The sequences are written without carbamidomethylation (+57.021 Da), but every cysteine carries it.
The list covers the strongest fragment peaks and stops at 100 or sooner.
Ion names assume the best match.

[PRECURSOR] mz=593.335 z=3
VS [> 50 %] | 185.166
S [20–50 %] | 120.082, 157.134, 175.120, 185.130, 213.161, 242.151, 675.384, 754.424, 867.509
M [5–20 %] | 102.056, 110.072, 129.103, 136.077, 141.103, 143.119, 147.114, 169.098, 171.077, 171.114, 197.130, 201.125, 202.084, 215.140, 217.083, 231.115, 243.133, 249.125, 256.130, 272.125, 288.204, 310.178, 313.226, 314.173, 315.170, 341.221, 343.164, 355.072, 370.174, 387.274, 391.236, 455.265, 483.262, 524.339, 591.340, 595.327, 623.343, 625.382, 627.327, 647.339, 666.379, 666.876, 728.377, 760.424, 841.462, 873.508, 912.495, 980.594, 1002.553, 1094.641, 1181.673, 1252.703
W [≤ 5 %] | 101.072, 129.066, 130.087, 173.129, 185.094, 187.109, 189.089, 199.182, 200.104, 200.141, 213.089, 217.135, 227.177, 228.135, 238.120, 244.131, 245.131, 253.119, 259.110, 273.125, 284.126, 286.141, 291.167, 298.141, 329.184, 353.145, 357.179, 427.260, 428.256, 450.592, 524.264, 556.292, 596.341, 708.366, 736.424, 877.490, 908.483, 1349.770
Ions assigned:
175.120 y1 +R
288.204 y2 +I
387.274 y3 +V
625.382 y5 +TH
754.424 y6 +E
867.509 y7 +L
980.594 y8 +I
1094.641 y9 +N
1181.673 y10 +S
591.340 y10++
1252.703 y11 +A
1349.770 y12 +P
675.384 y12++
213.161 b2 +IV
666.379 y12-H2O++
666.876 y12-NH3++
185.166 a2
238.120 int PAS-H2O
256.130 int PAS
284.126 int DPA
315.170 int SNI
341.221 int NIL
370.174 int PASN
428.256 int SNIL
483.262 int PASNI
596.341 int PASNIL
102.056 immonium E
110.072 immonium H
Rank 1: IVTDPASNILETHVIR, probability 0.99
Modified residues: none; Organism: Candida albicans; Residues whose order the peaks leave open: I1-V2, T3-D4, T12-H13

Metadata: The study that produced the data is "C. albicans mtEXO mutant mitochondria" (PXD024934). The sample material stems from Candida albicans. Sample details: material: isolated mitochondria; extract: FASP trypsin digest. Digestion enzyme: trypsin. Run on LTQ Orbitrap Elite, fragmented with HCD.